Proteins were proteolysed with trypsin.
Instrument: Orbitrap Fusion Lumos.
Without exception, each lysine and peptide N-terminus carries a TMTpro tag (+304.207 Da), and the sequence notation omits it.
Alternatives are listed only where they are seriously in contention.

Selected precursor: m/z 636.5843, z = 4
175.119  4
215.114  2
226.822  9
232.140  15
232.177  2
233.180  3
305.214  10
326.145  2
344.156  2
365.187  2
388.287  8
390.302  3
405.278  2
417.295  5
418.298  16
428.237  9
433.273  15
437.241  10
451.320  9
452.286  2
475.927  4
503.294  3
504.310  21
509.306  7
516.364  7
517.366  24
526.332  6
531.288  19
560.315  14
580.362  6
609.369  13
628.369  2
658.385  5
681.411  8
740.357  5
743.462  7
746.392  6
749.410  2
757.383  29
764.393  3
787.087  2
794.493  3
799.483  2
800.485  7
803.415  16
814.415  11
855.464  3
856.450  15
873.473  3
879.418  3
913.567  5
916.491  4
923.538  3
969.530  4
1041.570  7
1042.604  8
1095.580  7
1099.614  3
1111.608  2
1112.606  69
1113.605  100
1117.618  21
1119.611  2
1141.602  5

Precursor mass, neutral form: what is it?
2542.308 Da, obtained as 4 × (m/z − 1.00728).

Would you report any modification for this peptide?
None to report.

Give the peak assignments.
* 504.310 = b2
* 803.415 = y7
* 433.273 = b1
* 560.315 = y5
* 814.415 = b9++
* 305.214 = intact tag
* 746.392 = y6
* 916.491 = y8
* 175.119 = y1
* 879.418 = b5
* 503.294 = y4
* 764.393 = b4
* 405.278 = a1
* 365.187 = y6-NH3++

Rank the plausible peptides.
QAMEDNKSDIGWGSQIR [near certain, 99%]
Probably mixed in: LVPEGIEGR (2+), giving y2 232.140, b2 517.366, y5 531.288, b4 743.462, y7 757.383, b5 800.485, y8 856.450, b6 913.567, b7 1042.604